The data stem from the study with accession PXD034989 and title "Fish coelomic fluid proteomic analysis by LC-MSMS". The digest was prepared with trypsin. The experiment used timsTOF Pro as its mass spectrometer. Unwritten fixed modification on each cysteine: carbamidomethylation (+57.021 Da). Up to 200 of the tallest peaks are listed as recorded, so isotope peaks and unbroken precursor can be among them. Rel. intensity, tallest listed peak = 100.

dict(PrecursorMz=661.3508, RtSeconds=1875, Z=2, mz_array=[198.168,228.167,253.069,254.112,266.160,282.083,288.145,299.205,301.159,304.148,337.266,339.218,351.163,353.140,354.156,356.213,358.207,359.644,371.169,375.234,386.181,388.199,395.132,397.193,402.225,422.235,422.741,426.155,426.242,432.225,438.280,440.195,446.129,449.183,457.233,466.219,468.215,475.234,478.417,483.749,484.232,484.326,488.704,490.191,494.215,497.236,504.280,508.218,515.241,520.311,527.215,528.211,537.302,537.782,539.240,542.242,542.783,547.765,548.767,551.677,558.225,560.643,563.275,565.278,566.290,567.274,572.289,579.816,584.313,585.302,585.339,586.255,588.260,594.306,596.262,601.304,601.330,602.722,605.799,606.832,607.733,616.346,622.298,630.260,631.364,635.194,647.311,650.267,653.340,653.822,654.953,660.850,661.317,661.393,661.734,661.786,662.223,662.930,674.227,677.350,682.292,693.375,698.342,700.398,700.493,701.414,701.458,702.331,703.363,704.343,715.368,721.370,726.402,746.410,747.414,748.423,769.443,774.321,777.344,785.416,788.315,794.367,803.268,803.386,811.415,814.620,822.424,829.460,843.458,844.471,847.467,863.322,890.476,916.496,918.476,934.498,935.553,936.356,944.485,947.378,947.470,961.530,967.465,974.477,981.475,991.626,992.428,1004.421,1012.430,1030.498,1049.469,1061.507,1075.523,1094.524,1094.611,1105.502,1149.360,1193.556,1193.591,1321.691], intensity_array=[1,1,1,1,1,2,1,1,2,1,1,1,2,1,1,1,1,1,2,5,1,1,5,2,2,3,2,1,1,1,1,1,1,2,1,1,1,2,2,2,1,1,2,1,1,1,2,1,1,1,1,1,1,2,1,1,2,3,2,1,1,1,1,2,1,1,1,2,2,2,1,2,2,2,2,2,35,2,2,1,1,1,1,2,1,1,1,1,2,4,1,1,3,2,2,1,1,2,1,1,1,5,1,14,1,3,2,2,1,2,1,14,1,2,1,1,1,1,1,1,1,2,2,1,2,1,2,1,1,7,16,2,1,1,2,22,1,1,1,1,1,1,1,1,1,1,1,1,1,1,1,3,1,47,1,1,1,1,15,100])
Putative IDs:
1. KVCSFVPETVR (99%)
Calculated mass: 1320.6860 Da | Intensity explained: 60% | Backbone bonds with an ion: 8 of 10 | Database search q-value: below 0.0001 | Order not shown by the fragments: T9-R11
Ions assigned: 1321.691 precursor+, 1094.524 y9+, 601.330 y5+, 934.498 y8+, 847.467 y7+, 1193.591 y10+, 721.370 b6+, 700.398 y6+, 693.375 a6+, 375.234 y3+, 547.765 y9++, 371.169 b3-NH3+, 504.280 y4+, 594.306 a5+, 704.343 b6-NH3+, 475.234 b4+, 565.278 b10-H2O++, 584.313 y5-NH3+, 388.199 b3+, 358.207 y3-NH3+, 622.298 b5+, 916.496 y8-H2O+, 829.460 y7-H2O+, 1030.498 b9-H2O+, 947.470 b8+, 703.363 b6-H2O+, 228.167 b2+